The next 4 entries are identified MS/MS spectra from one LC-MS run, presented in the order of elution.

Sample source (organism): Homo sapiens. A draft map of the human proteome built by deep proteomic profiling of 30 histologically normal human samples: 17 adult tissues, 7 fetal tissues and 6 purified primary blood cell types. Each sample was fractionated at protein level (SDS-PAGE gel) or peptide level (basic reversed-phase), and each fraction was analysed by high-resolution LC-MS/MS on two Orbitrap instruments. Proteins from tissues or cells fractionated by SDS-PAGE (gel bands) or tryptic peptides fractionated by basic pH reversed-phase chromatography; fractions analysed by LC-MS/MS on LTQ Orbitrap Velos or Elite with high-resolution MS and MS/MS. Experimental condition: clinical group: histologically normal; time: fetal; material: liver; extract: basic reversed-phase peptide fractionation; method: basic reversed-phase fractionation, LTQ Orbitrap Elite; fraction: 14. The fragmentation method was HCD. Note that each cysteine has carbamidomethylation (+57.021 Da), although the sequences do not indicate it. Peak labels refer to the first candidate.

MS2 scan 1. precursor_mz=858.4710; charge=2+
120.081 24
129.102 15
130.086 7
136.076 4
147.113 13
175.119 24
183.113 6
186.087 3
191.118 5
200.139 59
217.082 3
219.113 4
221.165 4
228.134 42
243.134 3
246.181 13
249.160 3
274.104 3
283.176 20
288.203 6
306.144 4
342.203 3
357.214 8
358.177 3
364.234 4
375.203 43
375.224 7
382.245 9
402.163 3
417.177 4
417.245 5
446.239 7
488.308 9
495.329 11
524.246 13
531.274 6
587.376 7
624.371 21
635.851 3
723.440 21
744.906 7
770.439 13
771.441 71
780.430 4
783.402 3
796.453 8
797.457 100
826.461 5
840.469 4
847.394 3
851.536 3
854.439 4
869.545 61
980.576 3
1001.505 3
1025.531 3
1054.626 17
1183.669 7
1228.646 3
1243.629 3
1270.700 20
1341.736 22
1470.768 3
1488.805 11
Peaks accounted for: y8 869.545, a2 200.139, b3 375.203, b2 228.134, imm(F) 120.081, int PGKVIE 624.371, y12 1270.700, int PGK 283.176, y10 1054.626, y1-H2O 129.102, y1 147.113, y2 246.181, int PGKVI 495.329, y14 1488.805, int PGKV 382.245, y4 488.308, y3-H2O 357.214, y14++ 744.906, y11 1183.669, b4 446.239, y3 375.224, y5 587.376, y1-NH3 130.086, int FA-CO 191.118, int FA 219.113, int FAS 306.144, int IE 243.134, int VIE 342.203, int GQ 186.087, b8 847.394, y12++ 635.851, y8-H2O 851.536, int SEG 274.104, b3-NH3 358.177, b14 1470.768, int SE 217.082, int SEGQ 402.163, y9-NH3 980.576
Best hit: NLFASEGQPGKVIEVK
Est. probability: 0.99
Competing matches: -
Mass error: +1.2 ppm
Matched intensity: 58%
Cleavages seen: 11 of 15

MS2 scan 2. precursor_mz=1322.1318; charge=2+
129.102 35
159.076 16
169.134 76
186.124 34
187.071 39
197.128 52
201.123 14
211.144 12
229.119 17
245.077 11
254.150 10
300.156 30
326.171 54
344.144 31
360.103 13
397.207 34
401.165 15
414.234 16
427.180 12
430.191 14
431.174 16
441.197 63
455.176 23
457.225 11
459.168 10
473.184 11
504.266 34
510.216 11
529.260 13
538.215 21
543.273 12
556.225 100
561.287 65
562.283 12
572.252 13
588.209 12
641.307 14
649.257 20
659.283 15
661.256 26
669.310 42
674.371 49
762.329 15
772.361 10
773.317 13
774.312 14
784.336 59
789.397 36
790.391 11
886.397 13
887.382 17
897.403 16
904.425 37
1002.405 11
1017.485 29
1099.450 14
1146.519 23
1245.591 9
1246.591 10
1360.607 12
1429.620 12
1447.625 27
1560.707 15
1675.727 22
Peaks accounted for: int PVEDD 556.225, y5 561.287, int PVED 441.197, int PVE 326.171, y6 674.371, int PVEDDI 669.310, b2 187.071, y8 904.425, y7 789.397, b4 397.207, y4 504.266, int VED 344.144, b3 300.156, int DLGK 414.234, a2 159.076, int DLSD 431.174, int DDLG 401.165, int GKDE 430.191, int EDD 360.103, y5-H2O 543.273, int DIDL 457.225, int EDDI 473.184, int VEDD 459.168
Best hit: GELPVEDDIDLSDVELDDLGKDEL
Est. probability: 0.90
Competing matches: -
Mass error: +5.9 ppm
Matched intensity: 48%
Cleavages seen: 8 of 23

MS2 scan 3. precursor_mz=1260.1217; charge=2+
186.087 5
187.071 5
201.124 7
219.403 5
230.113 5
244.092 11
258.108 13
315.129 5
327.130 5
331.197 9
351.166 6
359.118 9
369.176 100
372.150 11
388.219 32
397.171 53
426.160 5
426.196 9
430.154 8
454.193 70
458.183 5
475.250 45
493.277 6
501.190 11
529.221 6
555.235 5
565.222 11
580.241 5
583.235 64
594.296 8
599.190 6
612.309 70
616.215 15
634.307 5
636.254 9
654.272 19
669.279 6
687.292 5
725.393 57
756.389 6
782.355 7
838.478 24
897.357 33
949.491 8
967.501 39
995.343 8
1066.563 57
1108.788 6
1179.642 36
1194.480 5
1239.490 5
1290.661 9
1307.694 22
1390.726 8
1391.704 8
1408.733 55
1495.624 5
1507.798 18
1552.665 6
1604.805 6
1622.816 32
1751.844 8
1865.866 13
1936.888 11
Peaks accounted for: a4 369.176, b5 454.193, y6 612.309, b6 583.235, y7 725.393, b4 397.171, y5 475.250, b9 897.357, y4 388.219, y8 838.478, b7 654.272, int GEA 258.108, int GEAN 372.150, b6-H2O 565.222, int NE 244.092, a5 426.196, int NED 359.118, y3 331.197, int ANED 430.154, y6-H2O 594.296, int VT 201.124, int EILH 493.277, int AN 186.087, b12-H2O 1194.480, int EAN 315.129, int GE 187.071, int TQ 230.113
Best hit: [Gln->pyro-Glu]-QGDIGEANEDVTQIVEILHSGPSK
Est. probability: 0.90
Competing matches: -
Mass error: +4.0 ppm
Matched intensity: 60%
Cleavages seen: 11 of 23

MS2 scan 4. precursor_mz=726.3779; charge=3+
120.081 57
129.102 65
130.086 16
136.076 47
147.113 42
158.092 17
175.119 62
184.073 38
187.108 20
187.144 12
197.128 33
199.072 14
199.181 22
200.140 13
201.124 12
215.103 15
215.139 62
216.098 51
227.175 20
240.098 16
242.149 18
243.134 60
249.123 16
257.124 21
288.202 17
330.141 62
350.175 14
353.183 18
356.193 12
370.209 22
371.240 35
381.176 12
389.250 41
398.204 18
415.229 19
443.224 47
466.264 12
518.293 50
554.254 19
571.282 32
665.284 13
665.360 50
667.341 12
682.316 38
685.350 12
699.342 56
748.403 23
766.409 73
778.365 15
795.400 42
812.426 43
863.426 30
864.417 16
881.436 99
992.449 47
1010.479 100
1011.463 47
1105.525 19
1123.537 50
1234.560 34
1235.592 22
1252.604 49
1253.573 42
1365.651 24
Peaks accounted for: y8 1010.479, y7 881.436, y6 766.409, int TL 215.139, y1 175.119, b3 330.141, int IE 243.134, imm(F) 120.081, b6 699.342, b2 216.098, y5 665.360, y4 518.293, y10 1252.604, b4 443.224, b7 812.426, b7-NH3 795.400, y3 389.250, b6-NH3 682.316, y3-H2O 371.240, int TL-H2O 197.128, b5 571.282, y7-H2O 863.426, y6-H2O 748.403, int II-CO 199.181, int IQQ 370.209, int QQ 257.124, int II 227.175, b5-NH3 554.254, a4 415.229, int IQ 242.149, y1-NH3 158.092, y2 288.202, y7-NH3 864.417, int TF 249.123, b2-NH3 199.072, int TL-CO 187.144, int NIQ 356.193
Best hit: TNNIQQIIEIEDTFETLR
Est. probability: 0.99
Competing matches: -
Mass error: +4.9 ppm
Matched intensity: 67%
Cleavages seen: 15 of 17